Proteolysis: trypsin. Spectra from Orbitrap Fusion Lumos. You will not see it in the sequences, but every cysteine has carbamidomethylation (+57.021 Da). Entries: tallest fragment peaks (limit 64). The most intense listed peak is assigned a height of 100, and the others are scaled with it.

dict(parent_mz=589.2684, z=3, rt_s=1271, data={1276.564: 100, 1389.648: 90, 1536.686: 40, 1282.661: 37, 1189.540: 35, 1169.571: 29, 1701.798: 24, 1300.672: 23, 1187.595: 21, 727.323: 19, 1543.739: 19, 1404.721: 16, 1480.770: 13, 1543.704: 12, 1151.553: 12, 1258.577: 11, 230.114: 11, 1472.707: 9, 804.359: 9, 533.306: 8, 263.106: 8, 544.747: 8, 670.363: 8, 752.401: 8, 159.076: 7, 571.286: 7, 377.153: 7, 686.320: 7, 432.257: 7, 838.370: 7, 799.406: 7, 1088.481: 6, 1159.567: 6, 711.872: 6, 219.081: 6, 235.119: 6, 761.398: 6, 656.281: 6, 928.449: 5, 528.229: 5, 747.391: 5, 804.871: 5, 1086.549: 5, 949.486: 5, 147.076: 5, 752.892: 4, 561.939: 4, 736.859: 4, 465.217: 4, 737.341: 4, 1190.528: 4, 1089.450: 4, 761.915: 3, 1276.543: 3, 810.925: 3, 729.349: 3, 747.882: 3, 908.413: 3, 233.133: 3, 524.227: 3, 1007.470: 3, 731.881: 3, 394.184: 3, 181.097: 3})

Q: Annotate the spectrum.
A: b2 at 159.076 | int(AM[+15.9949]) at 219.081 | b3 at 230.114 | b4 at 377.153 | y4 at 432.257 | y5 at 533.306 | y9++ at 544.747 | y6 at 670.363 | y12-H2O++ at 686.320 | y7 at 799.406 | y14++ at 804.359 | y8 at 928.449 | y9 at 1088.481 | y10 at 1189.540 | y11 at 1276.564 | y12 at 1389.648 | y13 at 1536.686

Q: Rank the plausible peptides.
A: SAAM[+15.9949]LSTCEEHTGLSR, 99%

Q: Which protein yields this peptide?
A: RE32163p (Snx1, Q8MS29), residues 286 to 301.

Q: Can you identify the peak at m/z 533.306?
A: The m/z 533.306 peak is y5, meaning the last 5 residues (TGLSR), charge 1+.

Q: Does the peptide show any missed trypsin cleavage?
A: Missed sites: 0.

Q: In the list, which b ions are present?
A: b2, b3 and b4.